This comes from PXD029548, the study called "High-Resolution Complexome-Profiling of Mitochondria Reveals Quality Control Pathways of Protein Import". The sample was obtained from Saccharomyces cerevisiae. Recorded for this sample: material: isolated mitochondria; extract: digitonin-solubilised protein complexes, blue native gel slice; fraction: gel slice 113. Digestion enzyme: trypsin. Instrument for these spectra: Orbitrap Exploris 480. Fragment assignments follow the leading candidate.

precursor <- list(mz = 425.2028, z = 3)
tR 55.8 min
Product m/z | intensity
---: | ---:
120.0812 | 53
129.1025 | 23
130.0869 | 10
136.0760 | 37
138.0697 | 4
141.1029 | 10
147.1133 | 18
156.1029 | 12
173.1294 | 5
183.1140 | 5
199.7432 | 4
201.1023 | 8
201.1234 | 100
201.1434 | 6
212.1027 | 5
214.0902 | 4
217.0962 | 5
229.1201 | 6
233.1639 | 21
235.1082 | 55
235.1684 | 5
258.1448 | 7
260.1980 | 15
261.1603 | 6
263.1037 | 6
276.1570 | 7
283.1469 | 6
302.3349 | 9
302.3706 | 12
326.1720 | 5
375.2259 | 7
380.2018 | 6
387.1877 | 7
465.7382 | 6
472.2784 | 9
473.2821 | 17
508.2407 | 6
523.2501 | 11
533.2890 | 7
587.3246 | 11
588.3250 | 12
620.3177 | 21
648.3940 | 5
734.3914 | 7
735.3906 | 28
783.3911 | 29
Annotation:
y1 +K	147.1133
y2 +E	276.1570
y4 +KE	533.2890
y5 +S	620.3177
y6 +Y	783.3911
y7++ +F	465.7382
y8++ +D	523.2501
b2 +DI	229.1201
y1-H2O	129.1025
y1-NH3	130.0869
y2-H2O	258.1448
y3-H2O	387.1877
a2	201.1234
internal DF-CO	235.1082
internal DF	263.1037
internal YSKE	508.2407
immonium F	120.0812
immonium Y	136.0760
Putative peptide: DIDFYSKEEK, 99%
Modified residues: none
Calculated mass: 1272.5874 Da
Precursor error: -0.6 ppm
Explained intensity: 62%
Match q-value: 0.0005
Protein match: Large ribosomal subunit protein uL15m (MRPL10, P36520)
Residues: 247-256
Organism: Saccharomyces cerevisiae
Precursor neutral mass: 1272.587 Da
Order taken from the database: D1-I2, K7-E8